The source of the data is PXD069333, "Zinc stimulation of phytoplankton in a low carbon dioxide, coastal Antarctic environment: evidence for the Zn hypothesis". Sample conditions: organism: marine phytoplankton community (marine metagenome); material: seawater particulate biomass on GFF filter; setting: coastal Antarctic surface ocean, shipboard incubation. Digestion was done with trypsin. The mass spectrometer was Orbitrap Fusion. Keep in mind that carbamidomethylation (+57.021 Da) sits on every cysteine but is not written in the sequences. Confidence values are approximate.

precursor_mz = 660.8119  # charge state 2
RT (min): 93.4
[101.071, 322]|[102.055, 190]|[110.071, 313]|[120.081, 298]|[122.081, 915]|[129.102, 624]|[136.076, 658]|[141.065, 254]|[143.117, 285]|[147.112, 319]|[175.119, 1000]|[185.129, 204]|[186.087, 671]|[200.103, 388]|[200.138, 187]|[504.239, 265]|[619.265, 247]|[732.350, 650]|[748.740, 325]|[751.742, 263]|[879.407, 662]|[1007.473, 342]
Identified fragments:
ion	m/z
y1 +R	175.12
y4 +EAE	504.24
y5 +D	619.27
y6 +I	732.35
y8 +QF	1007.47
b3 +GGA	186.09
int. AQ	200.10
imm Q	101.07
imm E	102.06
imm F	120.08
Call: GGAQQFIDEAER
Confidence: 99%
Competing matches: none found
Modified residues: none
Monoisotopic mass: 1319.6106 Da
Explained intensity: 47%
Measured neutral mass: 1319.609 Da